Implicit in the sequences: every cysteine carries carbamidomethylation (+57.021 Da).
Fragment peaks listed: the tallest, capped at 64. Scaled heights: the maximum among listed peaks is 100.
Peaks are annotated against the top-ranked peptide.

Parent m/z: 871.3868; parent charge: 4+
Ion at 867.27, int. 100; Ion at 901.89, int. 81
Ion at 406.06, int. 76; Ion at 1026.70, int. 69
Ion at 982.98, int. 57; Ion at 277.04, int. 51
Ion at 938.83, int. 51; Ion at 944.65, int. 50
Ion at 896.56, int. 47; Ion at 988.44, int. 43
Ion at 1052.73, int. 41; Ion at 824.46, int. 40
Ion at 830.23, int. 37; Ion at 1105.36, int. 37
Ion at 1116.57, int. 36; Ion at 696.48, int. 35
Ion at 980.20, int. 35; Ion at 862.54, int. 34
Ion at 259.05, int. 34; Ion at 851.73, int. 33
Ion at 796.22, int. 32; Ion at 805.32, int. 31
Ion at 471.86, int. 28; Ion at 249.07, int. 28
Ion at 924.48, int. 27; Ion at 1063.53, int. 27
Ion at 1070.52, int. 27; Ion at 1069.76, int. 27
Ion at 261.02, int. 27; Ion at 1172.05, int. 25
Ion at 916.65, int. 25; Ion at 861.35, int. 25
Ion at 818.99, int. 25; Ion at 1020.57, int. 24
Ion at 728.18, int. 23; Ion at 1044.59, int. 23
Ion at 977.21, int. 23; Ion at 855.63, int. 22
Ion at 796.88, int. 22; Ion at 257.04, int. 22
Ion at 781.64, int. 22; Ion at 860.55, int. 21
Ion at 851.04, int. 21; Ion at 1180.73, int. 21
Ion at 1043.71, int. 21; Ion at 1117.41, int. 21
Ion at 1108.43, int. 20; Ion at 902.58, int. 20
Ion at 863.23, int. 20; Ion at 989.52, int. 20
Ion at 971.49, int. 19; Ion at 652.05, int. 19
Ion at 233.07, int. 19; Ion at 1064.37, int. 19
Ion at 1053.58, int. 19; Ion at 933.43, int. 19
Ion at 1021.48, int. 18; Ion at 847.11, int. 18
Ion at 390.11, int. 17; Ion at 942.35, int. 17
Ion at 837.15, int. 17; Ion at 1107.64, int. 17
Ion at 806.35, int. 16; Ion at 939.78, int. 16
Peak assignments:
805.32 → y7+
942.35 → y8+ +H
471.86 → y8++
1070.52 → y9+ +Q
860.55 → y14++
988.44 → y16++ +QQ
1052.73 → y17++ +Q
1116.57 → y18++ +Q
1180.73 → y19++ +Q
830.23 → y20+++ +Q
901.89 → y22+++ +SQ
944.65 → y23+++ +Q
982.98 → y24+++ +D
1026.70 → y25+++ +M
277.04 → b2+ +M[Oxidation]E
406.06 → b3+ +E
652.05 → b5+ +MD
1107.64 → y18-H2O++
259.05 → b2-H2O+
1105.36 → b9-H2O+
249.07 → a2+
924.48 → y15++ or y8-H2O+
1069.76 → y26+++ or b17-H2O++
806.35 → y7+ isotope
Sequence: M[Oxidation]EEMDQSQQQQQQQQHQQQQHGEIMLSR (prob. 90%); MEEM[Oxidation]DQSQQQQQQQQHQQQQHGEIMLSR (prob. 10%)
Mods: oxidation on M1
Formula: C137H220N48O53S3
Theoretical neutral mass: 3481.5157 Da
Precursor mass error: +0.7 ppm
Explained intensity: 46%
Cleavages seen: 14 of 27
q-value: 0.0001
Source protein: Box A-binding factor (srp, P52172)
Location: 1180-1207
Neutral mass: 3481.518 Da
Order taken from the database: M1-E2, S7-Q8, Q15-Q19, G22-R28

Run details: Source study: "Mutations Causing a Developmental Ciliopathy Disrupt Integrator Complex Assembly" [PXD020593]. Species in the dataset: Drosophila melanogaster and Homo sapiens. Sample details: strain: S2. The enzyme used for digestion was trypsin. Recorded on Orbitrap Fusion. Fragment tolerance: 0.5 m/z.